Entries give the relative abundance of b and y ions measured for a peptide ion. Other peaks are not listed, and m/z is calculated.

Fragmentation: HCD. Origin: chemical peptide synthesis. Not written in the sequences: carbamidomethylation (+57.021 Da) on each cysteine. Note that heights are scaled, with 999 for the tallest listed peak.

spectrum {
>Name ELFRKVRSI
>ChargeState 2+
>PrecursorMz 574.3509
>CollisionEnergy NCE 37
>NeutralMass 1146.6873
m/e	Abundance	assignment
219.13	119	y2
243.13	229	b2
375.24	140	y3
379.75	103	y6 2+
453.29	341	y7 2+
465.29	299	b7 2+
474.30	999	y4
508.80	839	b8 2+
509.83	486	y8 2+
546.30	159	b4
602.40	326	y5
674.40	150	b5
}

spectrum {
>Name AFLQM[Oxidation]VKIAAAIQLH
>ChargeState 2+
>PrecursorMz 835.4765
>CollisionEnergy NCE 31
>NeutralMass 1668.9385
m/e	Abundance	assignment
156.08	999	y1
219.11	112	b2
269.16	297	y2
332.20	60	b3
397.22	53	y3
460.26	45	b4
510.30	94	y4
580.83	55	b11 2+
581.34	71	y5
652.38	66	y6
706.36	84	b6
723.41	65	y7
726.42	47	y13 2+
964.59	71	y9
1018.58	62	b9
1063.66	63	y10
1160.65	90	b11
}

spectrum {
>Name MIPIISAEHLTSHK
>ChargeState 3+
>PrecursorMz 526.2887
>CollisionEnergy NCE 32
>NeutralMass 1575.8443
m/e	Abundance	assignment
147.11	238	y1
245.13	260	b2
284.17	29	y2
361.70	82	y6 2+
371.20	70	y3
461.74	38	y8 2+
472.25	175	y4
505.26	291	y9 2+
553.31	154	b10 2+
561.80	999	y10 2+
585.34	175	y5
618.34	372	y11 2+
666.87	867	y12 2+
722.39	149	y6
851.44	90	y7
922.47	159	y8
1009.51	426	y9
1122.59	308	y10
}

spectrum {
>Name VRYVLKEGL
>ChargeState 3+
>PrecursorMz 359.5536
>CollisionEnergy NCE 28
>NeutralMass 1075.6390
m/e	Abundance	assignment
132.10	266	y1
189.12	75	y2
256.18	842	b2
280.18	38	y5 2+
318.17	87	y3
419.24	973	b3
446.26	999	y4
473.28	278	b8 2+
489.29	244	y8 2+
518.31	742	b4
559.34	818	y5
631.39	193	b5
}

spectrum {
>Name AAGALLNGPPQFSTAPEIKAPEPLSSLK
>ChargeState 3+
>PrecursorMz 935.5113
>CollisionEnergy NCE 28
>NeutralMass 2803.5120
m/e	Abundance	assignment
143.08	39	b2
147.11	26	y1
200.10	222	b3
260.20	16	y2
271.14	589	b4
347.23	26	y3
384.22	765	b5
434.26	39	y4
497.31	360	b6
535.32	36	y10 2+
591.86	35	y11 2+
611.35	33	b7
644.40	136	y6
668.37	29	b8
704.91	244	y13 2+
740.42	47	y14 2+
790.95	27	y15 2+
834.46	73	y16 2+
870.49	226	y8
908.00	75	y17 2+
941.53	168	y9
972.03	21	y18 2+
1020.55	113	y19 2+
1069.08	999	y20 2+
1097.59	603	y21 2+
1137.61	32	b12
1182.71	42	y11
1224.64	29	b13
1267.70	35	y24 2+
1408.80	196	y13
1479.84	30	y14
1580.89	20	y15
1667.92	35	y16
}

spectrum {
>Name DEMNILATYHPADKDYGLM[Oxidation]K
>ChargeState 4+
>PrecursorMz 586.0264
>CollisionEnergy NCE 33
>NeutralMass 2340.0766
m/e	Abundance	assignment
147.11	107	y1
245.08	999	b2
294.15	130	y2
376.12	112	b3
407.23	26	y3
464.25	80	y4
490.16	144	b4
518.91	66	y13 3+
542.59	138	y14 3+
577.28	322	y10 2+
580.29	92	y15 3+
603.24	106	b5
627.32	220	y5
645.81	189	y11 2+
727.34	67	y12 2+
742.34	73	y6
777.87	341	y13 2+
813.39	679	y14 2+
869.93	541	y15 2+
870.44	560	y7
926.47	94	y16 2+
983.49	68	y17 2+
1056.50	30	y9
1153.56	348	y10
1290.61	46	y11
}

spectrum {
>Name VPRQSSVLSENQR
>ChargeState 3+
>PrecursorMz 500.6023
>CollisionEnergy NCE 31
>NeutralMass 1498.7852
m/e	Abundance	assignment
175.12	132	y1
284.66	15	b5 2+
303.18	35	y2
317.15	37	y5 2+
328.18	99	b6 2+
373.69	51	y6 2+
377.71	23	b7 2+
417.22	190	y3
434.26	17	b8 2+
546.26	221	y4
568.32	25	b5
633.30	999	y5
652.34	35	y11 2+
655.35	401	b6
663.34	32	b12 2+
700.87	213	y12 2+
746.38	455	y6
754.42	509	b7
845.45	54	y7
867.50	67	b8
}

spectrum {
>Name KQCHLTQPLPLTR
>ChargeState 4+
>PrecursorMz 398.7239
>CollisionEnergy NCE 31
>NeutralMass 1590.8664
m/e	Abundance	assignment
175.12	172	y1
243.66	62	y4 2+
276.17	46	y2
277.63	14	b4 2+
334.17	42	b5 2+
384.69	104	b6 2+
389.25	68	y3
448.72	455	b7 2+
486.30	999	y4
497.25	115	b8 2+
553.79	8	b9 2+
554.25	79	b4
667.33	31	b5
768.38	36	b6
896.44	24	b7
}

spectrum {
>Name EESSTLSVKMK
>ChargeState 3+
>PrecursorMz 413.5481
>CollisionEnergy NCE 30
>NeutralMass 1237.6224
m/e	Abundance	assignment
147.11	614	y1
278.15	228	y2
296.68	72	y5 2+
353.22	67	y6 2+
403.74	179	y7 2+
406.25	261	y3
447.26	233	y8 2+
490.78	123	y9 2+
505.32	244	y4
592.35	999	y5
705.43	436	y6
806.48	147	y7
}

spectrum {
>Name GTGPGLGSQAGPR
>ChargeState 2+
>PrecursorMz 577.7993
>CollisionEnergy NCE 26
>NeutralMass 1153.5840
m/e	Abundance	assignment
159.08	54	b2
175.12	42	y1
272.17	41	y2
313.15	43	b4
329.19	106	y3
370.17	26	b5
400.23	76	y4
421.73	74	y9 2+
470.25	900	y10 2+
483.26	167	b6
498.76	999	y11 2+
528.29	47	y5
540.28	44	b7
549.29	95	y12 2+
615.32	150	y6
627.31	17	b8
672.34	961	y7
785.43	96	y8
842.45	310	y9
939.50	64	y10
996.52	37	y11
}

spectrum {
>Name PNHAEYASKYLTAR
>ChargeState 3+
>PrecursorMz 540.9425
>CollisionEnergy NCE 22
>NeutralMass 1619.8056
m/e	Abundance	assignment
175.12	55	y1
212.10	338	b2
246.16	24	y2
312.18	104	y5 2+
347.20	132	y3
349.16	136	b3
376.23	84	y6 2+
392.17	47	b7 2+
419.74	74	y7 2+
420.20	42	b4
455.26	52	y8 2+
460.29	237	y4
499.74	344	b9 2+
536.79	342	y9 2+
549.24	123	b5
581.27	149	b10 2+
601.31	118	y10 2+
623.35	463	y5
636.83	390	y11 2+
688.34	61	b12 2+
705.36	999	y12 2+
712.30	67	b6
723.85	34	b13 2+
751.45	45	y6
762.38	222	y13 2+
783.34	92	b7
838.48	54	y7
870.37	127	b8
998.47	52	b9
}